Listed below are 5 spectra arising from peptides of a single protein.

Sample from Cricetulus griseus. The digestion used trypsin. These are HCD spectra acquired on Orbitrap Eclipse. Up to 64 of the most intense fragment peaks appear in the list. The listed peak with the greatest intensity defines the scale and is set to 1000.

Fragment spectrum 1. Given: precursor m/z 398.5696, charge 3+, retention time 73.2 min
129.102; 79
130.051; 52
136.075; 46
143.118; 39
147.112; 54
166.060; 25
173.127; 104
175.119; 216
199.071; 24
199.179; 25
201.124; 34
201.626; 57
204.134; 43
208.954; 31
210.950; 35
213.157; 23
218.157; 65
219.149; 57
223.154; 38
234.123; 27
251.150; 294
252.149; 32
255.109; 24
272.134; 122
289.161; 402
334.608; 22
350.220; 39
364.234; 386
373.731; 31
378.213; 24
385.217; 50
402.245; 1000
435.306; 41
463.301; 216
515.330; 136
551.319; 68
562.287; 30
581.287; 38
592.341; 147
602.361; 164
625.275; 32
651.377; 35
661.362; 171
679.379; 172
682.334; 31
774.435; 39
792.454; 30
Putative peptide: LHLVESLLNR (near certain, 99%)
Fragment ions: y1 = 175.119; y2 = 289.161; y3 = 402.245; y3++ = 201.626; y4 = 515.330; y5 = 602.361; b2 = 251.150; b3 = 364.234; b4 = 463.301; b5 = 592.341; b6 = 679.379; b7 = 792.454; y2-NH3 = 272.134; y3-NH3 = 385.217; b6-H2O = 661.362; a2 = 223.154; a4 = 435.306; a6 = 651.377; SL-CO internal = 173.127; SL internal = 201.124; LV internal = 213.157; HLV internal = 350.220

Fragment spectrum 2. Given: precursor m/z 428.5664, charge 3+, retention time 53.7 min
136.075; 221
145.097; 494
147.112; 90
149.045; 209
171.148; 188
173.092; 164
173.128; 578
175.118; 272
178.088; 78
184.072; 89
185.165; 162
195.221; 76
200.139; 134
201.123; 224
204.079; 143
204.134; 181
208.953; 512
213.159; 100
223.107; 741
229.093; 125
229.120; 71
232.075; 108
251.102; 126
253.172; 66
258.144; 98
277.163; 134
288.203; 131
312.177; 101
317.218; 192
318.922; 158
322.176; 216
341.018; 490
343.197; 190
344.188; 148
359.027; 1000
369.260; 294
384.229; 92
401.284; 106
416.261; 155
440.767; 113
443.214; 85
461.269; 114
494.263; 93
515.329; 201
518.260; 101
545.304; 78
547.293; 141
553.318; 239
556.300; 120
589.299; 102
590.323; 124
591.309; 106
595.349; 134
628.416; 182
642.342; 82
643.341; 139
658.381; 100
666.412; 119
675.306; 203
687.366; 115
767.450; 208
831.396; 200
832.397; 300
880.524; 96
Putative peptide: TAC[+57.0215]ALTIHAIGR (near certain, 99%)
Fragment ions: y1 = 175.118; y4 = 416.261; y5 = 553.318; y5++ = 277.163; y7 = 767.450; y7++ = 384.229; y8 = 880.524; y8++ = 440.767; y10++ = 556.300; b2 = 173.092; y10-H2O++ = 547.293; a2 = 145.097; p++ = 642.342

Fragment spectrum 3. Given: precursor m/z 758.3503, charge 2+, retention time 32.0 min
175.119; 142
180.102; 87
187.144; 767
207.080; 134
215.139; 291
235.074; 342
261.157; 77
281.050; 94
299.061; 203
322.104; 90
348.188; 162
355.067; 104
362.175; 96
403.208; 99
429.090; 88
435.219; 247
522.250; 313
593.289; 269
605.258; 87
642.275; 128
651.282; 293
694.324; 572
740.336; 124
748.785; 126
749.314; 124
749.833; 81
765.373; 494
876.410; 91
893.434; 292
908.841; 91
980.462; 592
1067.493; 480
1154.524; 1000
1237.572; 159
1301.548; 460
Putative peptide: TLM[+15.9949]SSSQATASSSNK (near certain, 99%)
Fragment ions: y2 = 261.157; y3 = 348.188; y4 = 435.219; y5 = 522.250; y6 = 593.289; y8 = 765.373; y9 = 893.434; y10 = 980.462; y11 = 1067.493; y12 = 1154.524; y13 = 1301.548; y13++ = 651.282; b2 = 215.139; b3 = 362.175; y9-NH3 = 876.410; y13-CH4SO = 1237.572; y13-H2O++ = 642.275; b6-H2O = 605.258; a2 = 187.144; p-NH3++ = 749.833; M[+15.9949]S-CO internal = 207.080; M[+15.9949]S internal = 235.074; M[+15.9949]SS internal = 322.104

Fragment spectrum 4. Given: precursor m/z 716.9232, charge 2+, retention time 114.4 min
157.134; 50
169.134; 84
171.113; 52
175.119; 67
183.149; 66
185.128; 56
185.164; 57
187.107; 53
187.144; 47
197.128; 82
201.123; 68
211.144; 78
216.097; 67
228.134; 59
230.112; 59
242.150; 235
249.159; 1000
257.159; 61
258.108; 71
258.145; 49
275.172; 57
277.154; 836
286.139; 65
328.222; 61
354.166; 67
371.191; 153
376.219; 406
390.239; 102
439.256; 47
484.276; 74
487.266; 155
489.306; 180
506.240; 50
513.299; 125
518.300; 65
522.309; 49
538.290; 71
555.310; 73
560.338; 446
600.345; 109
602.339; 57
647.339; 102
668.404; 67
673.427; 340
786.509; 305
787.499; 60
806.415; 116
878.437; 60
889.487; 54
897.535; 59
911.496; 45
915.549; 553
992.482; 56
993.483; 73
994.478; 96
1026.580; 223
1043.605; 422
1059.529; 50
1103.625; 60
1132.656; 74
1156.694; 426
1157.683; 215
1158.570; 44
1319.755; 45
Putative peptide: LYLQELIAITQK (near certain, 99%)
Fragment ions: y2 = 275.172; y3 = 376.219; y4 = 489.306; y5 = 560.338; y6 = 673.427; y7 = 786.509; y8 = 915.549; y9 = 1043.605; y9++ = 522.309; y10 = 1156.694; y11 = 1319.755; b2 = 277.154; b3 = 390.239; b4 = 518.300; b5 = 647.339; y2-H2O = 257.159; y2-NH3 = 258.145; y8-H2O = 897.535; y9-NH3 = 1026.580; y9-H2O++ = 513.299; a2 = 249.159; IA-CO internal = 157.134; IA internal = 185.128; TQ internal = 230.112; LQ internal = 242.150; QE internal = 258.108; LQE internal = 371.191; LQEL internal = 484.276
Likely co-fragmented peptide: GIDVQQVSLVINYDLPTNR, charge 3, m/z 715.38; its peaks: b2 = 171.113; y1 = 175.119; b3 = 286.139; y5 = 600.345; y7 = 878.437; y8 = 992.482

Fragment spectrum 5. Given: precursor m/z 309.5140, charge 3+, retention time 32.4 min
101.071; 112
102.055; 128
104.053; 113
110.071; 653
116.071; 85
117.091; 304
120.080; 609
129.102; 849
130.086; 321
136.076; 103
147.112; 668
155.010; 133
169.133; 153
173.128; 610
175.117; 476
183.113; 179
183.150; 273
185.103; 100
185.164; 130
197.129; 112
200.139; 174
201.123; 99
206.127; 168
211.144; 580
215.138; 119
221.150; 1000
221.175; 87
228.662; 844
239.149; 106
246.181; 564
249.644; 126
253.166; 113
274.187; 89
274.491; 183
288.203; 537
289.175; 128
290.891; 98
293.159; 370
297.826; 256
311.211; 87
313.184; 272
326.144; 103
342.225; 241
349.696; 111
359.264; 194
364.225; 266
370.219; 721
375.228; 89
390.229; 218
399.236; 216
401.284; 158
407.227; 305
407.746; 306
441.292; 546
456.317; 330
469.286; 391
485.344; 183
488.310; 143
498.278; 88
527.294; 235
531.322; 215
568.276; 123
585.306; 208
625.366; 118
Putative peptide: LSTHIEVK (near certain, 99%)
Fragment ions: y1 = 147.112; y2 = 246.181; y4 = 488.310; y5 = 625.366; y5++ = 313.184; y7++ = 407.227; b2 = 201.123; y1-H2O = 129.102; y1-NH3 = 130.086; b2-H2O = 183.113; a2 = 173.128; STH internal = 326.144; E immonium = 102.055; H immonium = 110.071
Likely co-fragmented peptide: VRGGVPLVK, charge 3, m/z 308.87; its peaks: y3 = 359.264; b4 = 370.219; y4 = 456.317; b5 = 469.286

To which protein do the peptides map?
Proteasome adapter and scaffold protein ECM29 (Ecpas, A0A9J7JAL6).